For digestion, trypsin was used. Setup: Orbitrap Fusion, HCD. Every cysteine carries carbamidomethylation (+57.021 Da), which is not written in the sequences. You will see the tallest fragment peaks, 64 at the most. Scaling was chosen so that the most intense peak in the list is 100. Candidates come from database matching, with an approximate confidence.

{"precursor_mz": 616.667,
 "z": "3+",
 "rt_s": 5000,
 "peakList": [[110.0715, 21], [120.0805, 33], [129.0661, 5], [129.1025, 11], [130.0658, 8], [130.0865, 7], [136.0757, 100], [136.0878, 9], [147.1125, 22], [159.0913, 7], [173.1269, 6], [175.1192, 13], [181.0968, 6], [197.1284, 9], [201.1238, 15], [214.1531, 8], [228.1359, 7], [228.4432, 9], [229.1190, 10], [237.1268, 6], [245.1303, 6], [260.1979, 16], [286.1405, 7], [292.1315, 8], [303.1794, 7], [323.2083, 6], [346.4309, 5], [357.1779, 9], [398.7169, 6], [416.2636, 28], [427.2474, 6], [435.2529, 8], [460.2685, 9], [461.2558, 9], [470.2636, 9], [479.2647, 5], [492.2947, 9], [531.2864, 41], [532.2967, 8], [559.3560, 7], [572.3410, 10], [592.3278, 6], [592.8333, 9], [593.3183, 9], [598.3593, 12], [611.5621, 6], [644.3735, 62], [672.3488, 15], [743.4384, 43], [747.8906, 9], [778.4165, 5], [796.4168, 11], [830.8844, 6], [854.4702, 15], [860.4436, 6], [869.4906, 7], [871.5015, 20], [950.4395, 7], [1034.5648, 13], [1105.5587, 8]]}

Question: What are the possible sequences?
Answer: LDGLNSLTYQVLDIQR
Assignment confidence: near certain

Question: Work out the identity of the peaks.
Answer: imm. Y = 136.0757 | y1+ = 175.1192 | a2+ = 201.1238 | int(LN) = 228.1359 | b2+ = 229.1190 | b3+ = 286.1405 | int(YQ) = 292.1315 | y2+ = 303.1794 | int(DIQ) = 357.1779 | y3+ = 416.2636 | y7-H2O++ = 427.2474 | int(LDIQ) = 470.2636 | y4+ = 531.2864 | y5+ = 644.3735 | y6+ = 743.4384 | b8-H2O+ = 796.4168 | y7-NH3+ = 854.4702 | y7+ = 871.5015 | y8+ = 1034.5648 | b10+ = 1105.5587

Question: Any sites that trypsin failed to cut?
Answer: None.

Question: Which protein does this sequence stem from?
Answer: N-acetylglucosamine galactosyltransferase (beta1-4GT, Q9WVK1), residues 131 to 146 (shared; other genes: 1).